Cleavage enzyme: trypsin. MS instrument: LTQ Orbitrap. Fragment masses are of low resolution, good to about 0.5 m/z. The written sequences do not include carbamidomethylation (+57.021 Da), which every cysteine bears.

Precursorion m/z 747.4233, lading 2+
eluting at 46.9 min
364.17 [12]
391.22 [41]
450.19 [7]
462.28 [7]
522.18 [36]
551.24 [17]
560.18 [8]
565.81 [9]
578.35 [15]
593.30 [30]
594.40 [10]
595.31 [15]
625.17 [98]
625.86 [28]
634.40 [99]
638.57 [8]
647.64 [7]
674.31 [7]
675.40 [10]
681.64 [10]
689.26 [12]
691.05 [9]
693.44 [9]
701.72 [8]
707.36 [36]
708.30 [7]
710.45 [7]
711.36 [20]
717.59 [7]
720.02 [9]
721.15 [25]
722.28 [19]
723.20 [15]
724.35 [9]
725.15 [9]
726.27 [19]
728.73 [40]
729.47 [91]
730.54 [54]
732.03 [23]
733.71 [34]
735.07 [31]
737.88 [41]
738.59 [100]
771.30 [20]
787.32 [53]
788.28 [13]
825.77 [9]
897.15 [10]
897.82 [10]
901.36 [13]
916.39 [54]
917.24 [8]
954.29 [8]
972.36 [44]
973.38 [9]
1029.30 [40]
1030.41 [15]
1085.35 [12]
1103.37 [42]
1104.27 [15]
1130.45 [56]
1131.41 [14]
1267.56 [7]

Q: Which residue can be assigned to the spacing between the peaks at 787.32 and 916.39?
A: The gap amounts to 129.07; the matching residue is glutamate (E) at residue mass 129.04.

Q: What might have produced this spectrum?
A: LLHTLEGHAMPIR(+6)
Est. probability: 99%
Lower-ranked matches: none in contention

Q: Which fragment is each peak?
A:
- y(3)+, 391.22
- y(4)+, 522.18
- y(5)+, 593.30
- y(7)+, 787.32
- y(8)+, 916.39
- y(9)+, 1029.30
- y(10)+, 1130.45
- y(10)++, 565.81
- y(11)+, 1267.56
- y(11)++, 634.40
- y(12)++, 691.05
- b(3)+, 364.17
- b(5)+, 578.35
- b(6)+, 707.36
- b(8)+, 901.36
- b(9)+, 972.36
- b(10)+, 1103.37
- b(5)-H2O+, 560.18
- b(6)-H2O+, 689.26
- b(9)-H2O+, 954.29
- b(10)-H2O+, 1085.35
- p-H2O++, 738.59
- y(5)+ M+1, 594.40
- b(6)+ M+1, 708.30
- y(7)+ M+1, 788.28
- y(8)+ M+1, 917.24
- b(9)+ M+1, 973.38
- y(9)+ M+1, 1030.41
- b(10)+ M+1, 1104.27
- y(10)+ M+1, 1131.41

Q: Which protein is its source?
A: Superkiller complex protein 8 (Skic8, Q9ERF3), residues 182 to 194.

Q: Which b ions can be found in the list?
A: b3, b5, b6, b8, b9 and b10.

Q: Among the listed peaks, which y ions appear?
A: y3, y4, y5, y7, y8, y9, y10, y11 and y12.